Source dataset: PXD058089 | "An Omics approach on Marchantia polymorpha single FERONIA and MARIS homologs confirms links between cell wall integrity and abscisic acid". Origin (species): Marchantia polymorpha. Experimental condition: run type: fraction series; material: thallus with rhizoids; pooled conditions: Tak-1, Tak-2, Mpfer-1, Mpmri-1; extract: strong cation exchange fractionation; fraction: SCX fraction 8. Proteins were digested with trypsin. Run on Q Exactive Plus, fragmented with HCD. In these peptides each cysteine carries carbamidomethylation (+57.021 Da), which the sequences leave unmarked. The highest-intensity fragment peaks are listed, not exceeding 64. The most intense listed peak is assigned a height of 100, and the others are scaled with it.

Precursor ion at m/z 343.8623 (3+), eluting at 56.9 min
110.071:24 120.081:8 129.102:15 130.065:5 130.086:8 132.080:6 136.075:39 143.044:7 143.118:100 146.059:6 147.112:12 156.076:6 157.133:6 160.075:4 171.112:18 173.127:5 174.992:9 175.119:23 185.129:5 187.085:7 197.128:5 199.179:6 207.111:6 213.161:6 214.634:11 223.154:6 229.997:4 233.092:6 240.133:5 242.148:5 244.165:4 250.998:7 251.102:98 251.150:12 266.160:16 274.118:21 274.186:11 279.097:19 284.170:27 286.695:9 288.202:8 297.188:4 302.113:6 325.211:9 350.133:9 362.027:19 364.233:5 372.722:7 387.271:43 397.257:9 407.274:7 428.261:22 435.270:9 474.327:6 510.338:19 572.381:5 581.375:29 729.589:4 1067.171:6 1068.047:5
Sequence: GLDYALLHK, 99%
Theoretical neutral mass: 1028.5655 Da; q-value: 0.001; Residues the ladder does not order: G1-L2
Annotated peaks: 110.071 -> immonium H, 129.102 -> y1-H2O, 130.086 -> y1-NH3, 136.075 -> immonium Y, 143.118 -> a2, 147.112 -> y1, 171.112 -> b2, 266.160 -> y2-H2O, 284.170 -> y2, 350.133 -> DYA internal, 364.233 -> LLH internal, 372.722 -> y6++, 397.257 -> y3, 435.270 -> ALLH internal, 510.338 -> y4, 581.375 -> y5